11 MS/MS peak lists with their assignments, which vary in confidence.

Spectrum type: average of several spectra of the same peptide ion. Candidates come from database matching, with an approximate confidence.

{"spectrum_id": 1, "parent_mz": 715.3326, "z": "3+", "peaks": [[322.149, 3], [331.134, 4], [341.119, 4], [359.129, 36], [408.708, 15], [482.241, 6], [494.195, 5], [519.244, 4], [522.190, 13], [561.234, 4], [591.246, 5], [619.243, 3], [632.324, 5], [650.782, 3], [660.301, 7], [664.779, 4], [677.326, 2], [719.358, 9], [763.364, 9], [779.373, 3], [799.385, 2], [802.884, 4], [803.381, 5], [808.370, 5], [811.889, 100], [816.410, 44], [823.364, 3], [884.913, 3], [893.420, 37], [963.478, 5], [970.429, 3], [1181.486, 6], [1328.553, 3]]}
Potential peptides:
  DGWYPPGHGDVFPSLNNSGK (90%)
Modifications: none; Matched intensity: 93%
Peaks accounted for: 331.134 a_3 | 341.119 b_3-H2O | 359.129 b_3 | 408.708 y_8^2+ | 482.241 y_9^2+ | 494.195 a_4 | 519.244 y_5 | 522.190 b_4 | 561.234 int PPGHGD | 591.246 b_11^2+ | 619.243 b_5 | 632.324 y_6 | 664.779 b_12^2+ | 677.326 y_13-H2O^2+ | 719.358 y_7 | 763.364 y_15^2+ | 799.385 y_8-NH3 | 802.884 y_16-H2O^2+ | 803.381 y_16-NH3^2+ | 811.889 y_16^2+ | 816.410 y_8 | 884.913 y_17-NH3^2+ | 893.420 y_17^2+ | 963.478 y_9 | 1181.486 b_11 | 1328.553 b_12

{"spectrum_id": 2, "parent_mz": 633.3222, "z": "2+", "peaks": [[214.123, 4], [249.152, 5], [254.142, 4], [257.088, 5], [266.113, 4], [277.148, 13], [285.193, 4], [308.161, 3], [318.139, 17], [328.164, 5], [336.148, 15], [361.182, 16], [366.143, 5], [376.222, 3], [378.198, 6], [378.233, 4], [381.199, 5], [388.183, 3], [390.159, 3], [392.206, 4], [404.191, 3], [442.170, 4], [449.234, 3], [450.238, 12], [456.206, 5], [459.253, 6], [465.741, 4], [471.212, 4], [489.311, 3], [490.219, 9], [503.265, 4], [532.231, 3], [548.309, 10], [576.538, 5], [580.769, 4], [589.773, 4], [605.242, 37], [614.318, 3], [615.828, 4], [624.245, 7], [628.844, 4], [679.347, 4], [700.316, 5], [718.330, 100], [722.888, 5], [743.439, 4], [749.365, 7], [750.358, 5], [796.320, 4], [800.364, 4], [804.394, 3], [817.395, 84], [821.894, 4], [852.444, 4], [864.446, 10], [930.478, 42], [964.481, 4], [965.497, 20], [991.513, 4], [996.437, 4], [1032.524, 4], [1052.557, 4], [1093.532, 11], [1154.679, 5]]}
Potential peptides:
  ATYLVLDEADR (99%)
Modifications: none; Matched intensity: 64%
Peaks accounted for: 249.152 int YL-CO | 277.148 int YL | 308.161 a_3 | 318.139 b_3-H2O | 336.148 b_3 | 361.182 y_3 | 376.222 int YLV | 378.198 int TYL | 449.234 b_4 | 465.741 y_8^2+ | 490.219 y_4 | 548.309 b_5 | 605.242 y_5 | 700.316 y_6-H2O | 718.330 y_6 | 800.364 y_7-NH3 | 817.395 y_7 | 930.478 y_8 | 1093.532 y_9

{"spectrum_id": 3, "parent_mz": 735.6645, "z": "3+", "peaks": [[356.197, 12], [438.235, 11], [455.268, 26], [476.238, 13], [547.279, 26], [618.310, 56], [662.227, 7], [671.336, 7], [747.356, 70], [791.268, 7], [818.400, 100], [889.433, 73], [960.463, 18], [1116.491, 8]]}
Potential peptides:
  AAVNVDTGDSADEAAAEAAAEEK (99%)
Modifications: none; Matched intensity: 97%
Peaks accounted for: 356.197 b_4 | 438.235 b_5-NH3 | 455.268 b_5 | 476.238 y_4 | 547.279 y_5 | 618.310 y_6 | 671.336 b_7 | 747.356 y_7 | 818.400 y_8 | 889.433 y_9 | 960.463 y_10 | 1116.491 b_12

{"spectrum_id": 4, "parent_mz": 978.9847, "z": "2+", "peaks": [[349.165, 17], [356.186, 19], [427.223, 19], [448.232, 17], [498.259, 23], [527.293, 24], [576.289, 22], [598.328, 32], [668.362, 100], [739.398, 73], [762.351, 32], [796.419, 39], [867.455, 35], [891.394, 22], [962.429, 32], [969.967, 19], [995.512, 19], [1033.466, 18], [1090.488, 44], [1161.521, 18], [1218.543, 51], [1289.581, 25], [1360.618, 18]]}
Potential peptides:
  AAVAAAAAAAGAGAAEGEGAVDSK (99%)
Modifications: none; Matched intensity: 84%
Peaks accounted for: 349.165 y_3 | 448.232 y_4 | 576.289 y_6 | 668.362 b_9 | 739.398 b_10 | 762.351 y_8 | 796.419 b_11 | 867.455 b_12 | 891.394 y_9 | 962.429 y_10 | 969.967 precursor-H2O^2+ | 995.512 b_14 | 1033.466 y_11 | 1090.488 y_12 | 1161.521 y_13 | 1218.543 y_14 | 1289.581 y_15 | 1360.618 y_16

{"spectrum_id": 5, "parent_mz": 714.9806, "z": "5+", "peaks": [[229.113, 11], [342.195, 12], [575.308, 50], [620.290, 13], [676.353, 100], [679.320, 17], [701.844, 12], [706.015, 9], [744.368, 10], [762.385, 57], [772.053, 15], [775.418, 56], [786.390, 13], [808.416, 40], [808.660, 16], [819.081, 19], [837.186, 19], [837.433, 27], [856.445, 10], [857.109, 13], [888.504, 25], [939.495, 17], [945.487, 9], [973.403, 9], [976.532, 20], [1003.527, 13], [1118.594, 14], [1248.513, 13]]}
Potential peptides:
  DIISGLMYLHSHNVIHGDIKPDNLLVTSAGNVK (90%)
Modifications: none; Matched intensity: 44%
Peaks accounted for: 229.113 b_2 | 342.195 b_3 | 575.308 y_6 | 676.353 y_7 | 706.015 b_19^3+ | 775.418 y_8 | 888.504 y_9 | 939.495 y_18^2+

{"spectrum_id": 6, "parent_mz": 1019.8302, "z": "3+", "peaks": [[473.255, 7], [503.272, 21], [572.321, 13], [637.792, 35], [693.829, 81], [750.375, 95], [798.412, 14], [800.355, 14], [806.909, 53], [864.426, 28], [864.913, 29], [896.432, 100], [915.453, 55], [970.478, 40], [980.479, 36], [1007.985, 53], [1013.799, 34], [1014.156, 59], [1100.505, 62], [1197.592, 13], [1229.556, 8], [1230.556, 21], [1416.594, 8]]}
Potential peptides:
  ASISHVIFDMDGLLLDTEGFYTEVQEK (90%)
Modifications: none; Matched intensity: 75%
Peaks accounted for: 503.272 y_4 | 693.829 b_13^2+ | 750.375 b_14^2+ | 806.909 b_15^2+ | 864.426 b_16^2+ | 864.913 b_16^2+ iso1 | 896.432 y_7 | 970.478 b_9 | 1007.985 b_19^2+ | 1013.799 precursor-H2O^3+ | 1014.156 precursor-NH3^3+ | 1100.505 y_9 | 1229.556 y_10

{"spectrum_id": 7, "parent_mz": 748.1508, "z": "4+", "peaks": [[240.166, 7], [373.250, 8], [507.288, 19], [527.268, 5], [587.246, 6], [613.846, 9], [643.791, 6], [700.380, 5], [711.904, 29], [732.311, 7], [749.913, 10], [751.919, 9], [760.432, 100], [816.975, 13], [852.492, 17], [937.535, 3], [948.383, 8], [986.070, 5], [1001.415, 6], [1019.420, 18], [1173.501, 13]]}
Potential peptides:
  ALEGDM[Oxidation]VTDAPGIALPPVFGAPIRPDVVR (90%)
Modifications: oxidation on M6; Matched intensity: 87%
Peaks accounted for: 373.250 y_3 | 507.288 y_14^3+ | 613.846 y_11^2+ | 711.904 y_13^2+ | 732.311 b_7 | 751.919 y_14-NH3^2+ | 760.432 y_14^2+ | 816.975 y_15^2+ | 852.492 y_16^2+ | 937.535 y_18^2+ | 948.383 b_9 | 986.070 y_19^2+ | 1001.415 b_10-H2O | 1019.420 b_10 | 1173.501 b_12

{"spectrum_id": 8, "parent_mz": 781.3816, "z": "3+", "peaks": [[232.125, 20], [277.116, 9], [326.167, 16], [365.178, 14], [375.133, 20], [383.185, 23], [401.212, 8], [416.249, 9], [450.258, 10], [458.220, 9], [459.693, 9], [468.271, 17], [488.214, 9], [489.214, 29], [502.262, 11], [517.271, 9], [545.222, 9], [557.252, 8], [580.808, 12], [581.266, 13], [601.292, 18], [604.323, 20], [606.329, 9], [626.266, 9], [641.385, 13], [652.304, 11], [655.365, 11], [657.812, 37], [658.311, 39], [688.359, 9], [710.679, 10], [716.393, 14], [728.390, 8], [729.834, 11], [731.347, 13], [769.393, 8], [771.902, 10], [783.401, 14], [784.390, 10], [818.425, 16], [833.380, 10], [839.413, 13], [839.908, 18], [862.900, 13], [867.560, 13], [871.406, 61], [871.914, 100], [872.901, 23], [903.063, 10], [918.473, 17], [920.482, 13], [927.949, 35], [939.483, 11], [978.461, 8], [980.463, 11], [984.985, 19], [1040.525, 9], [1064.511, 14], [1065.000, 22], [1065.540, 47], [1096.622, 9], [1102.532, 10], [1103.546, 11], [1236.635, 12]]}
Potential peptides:
  DVC[Carbamidomethyl]IIPVSAHGTNPASAAM[Oxidation]VGMK (50%)
  DVC[Carbamidomethyl]IIPVSAHGTNPASAAMVGM[Oxidation]K (40%)
Peaks accounted for (best match): 375.133 b_3 | 488.214 b_4 | 517.271 y_5-CH4SO | 545.222 int PASAAM[Oxidation] | 581.266 y_5 | 601.292 b_5 | 652.304 y_6 | 729.834 y_15^2+ | 731.347 b_14^2+ | 839.413 y_18-CH4SO^2+ | 839.908 y_18-CH4SO^2+ iso1 | 862.900 y_18-NH3^2+ | 871.406 y_18^2+ | 871.914 y_18^2+ iso1 | 872.901 b_18-NH3^2+ | 927.949 y_19^2+ | 978.461 y_10 | 1064.511 y_21^2+ | 1065.000 y_21^2+ iso1

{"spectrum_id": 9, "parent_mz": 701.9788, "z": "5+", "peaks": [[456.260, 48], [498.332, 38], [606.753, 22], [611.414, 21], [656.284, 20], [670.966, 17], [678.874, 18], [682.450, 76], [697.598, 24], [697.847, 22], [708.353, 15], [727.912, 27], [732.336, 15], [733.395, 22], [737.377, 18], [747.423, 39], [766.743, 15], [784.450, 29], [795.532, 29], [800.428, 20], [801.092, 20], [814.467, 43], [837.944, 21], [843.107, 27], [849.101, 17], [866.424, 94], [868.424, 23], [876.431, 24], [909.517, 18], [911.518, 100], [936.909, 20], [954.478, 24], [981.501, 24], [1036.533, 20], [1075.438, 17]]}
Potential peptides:
  ASTVLHGAEIGATTDYTHLLVGGTTKPPTSLQIR (90%)
Modifications: none; Matched intensity: 45%
Peaks accounted for: 456.260 y_8^2+ | 727.912 y_14^2+ | 737.377 b_8 | 766.743 y_21^3+ | 784.450 y_15^2+ | 800.428 y_22^3+ | 814.467 y_7 | 843.107 y_24^3+ | 866.424 b_9 | 909.517 y_17^2+ | 911.518 y_8 | 1036.533 b_11

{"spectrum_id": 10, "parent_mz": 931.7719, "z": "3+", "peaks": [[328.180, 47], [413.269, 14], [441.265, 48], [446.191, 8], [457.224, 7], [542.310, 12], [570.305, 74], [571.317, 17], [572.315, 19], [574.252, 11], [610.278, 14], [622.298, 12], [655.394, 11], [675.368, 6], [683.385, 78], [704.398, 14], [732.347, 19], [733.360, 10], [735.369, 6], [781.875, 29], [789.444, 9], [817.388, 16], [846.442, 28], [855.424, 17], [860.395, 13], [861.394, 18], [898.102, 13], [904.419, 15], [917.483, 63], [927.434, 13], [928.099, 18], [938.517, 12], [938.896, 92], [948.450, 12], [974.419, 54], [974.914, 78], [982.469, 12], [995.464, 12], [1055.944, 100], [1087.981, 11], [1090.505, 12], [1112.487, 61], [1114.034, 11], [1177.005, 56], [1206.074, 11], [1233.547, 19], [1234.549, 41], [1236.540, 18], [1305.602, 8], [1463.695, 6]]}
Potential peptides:
  DVLLEIYAPWC[Carbamidomethyl]GHC[Carbamidomethyl]QSLEPTYNK (90%)
Modifications: carbamidomethylation on C11 and carbamidomethylation on C14; Matched intensity: 66%
Peaks accounted for: 328.180 b_3 | 413.269 a_4 | 441.265 b_4 | 542.310 a_5 | 570.305 b_5 | 571.317 b_5 iso1 | 655.394 a_6 | 683.385 b_6 | 846.442 b_7 | 860.395 y_21^3+ | 917.483 b_8 | 938.896 y_15^2+ | 974.419 y_16^2+ | 974.914 y_16^2+ iso1 | 1055.944 y_17^2+ | 1112.487 y_18^2+ | 1177.005 y_19^2+ | 1233.547 y_20^2+

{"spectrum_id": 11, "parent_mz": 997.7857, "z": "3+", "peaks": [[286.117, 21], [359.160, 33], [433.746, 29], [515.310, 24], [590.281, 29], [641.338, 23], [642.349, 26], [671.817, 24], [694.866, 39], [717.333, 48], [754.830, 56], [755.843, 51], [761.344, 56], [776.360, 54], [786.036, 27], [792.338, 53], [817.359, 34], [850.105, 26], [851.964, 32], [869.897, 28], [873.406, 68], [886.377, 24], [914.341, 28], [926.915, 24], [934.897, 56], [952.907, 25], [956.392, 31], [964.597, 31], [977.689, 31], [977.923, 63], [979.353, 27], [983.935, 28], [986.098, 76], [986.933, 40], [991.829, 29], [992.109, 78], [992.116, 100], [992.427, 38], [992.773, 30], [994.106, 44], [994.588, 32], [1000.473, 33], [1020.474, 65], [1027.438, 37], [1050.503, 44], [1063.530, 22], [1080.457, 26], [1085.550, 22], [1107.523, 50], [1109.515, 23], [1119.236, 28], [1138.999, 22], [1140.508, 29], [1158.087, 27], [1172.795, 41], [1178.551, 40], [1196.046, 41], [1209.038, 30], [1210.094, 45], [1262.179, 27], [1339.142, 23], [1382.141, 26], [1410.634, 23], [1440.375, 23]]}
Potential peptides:
  ATMEDAHSALLDLDNDTASFGVFDGHGGK (90%)
Modifications: none; Matched intensity: 27%
Peaks accounted for: 286.117 b_3-H2O | 359.160 y_7^2+ | 717.333 y_7 | 754.830 y_15^2+ | 873.406 y_9 | 914.341 b_9 | 977.923 b_19-NH3^2+ | 992.109 precursor-NH3^3+ | 1020.474 y_10 | 1027.438 b_10 | 1107.523 y_11 | 1109.515 y_22-H2O^2+ | 1140.508 b_11 | 1178.551 y_12

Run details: Taxonomy: Zea mays. The data were collected using CID fragmentation.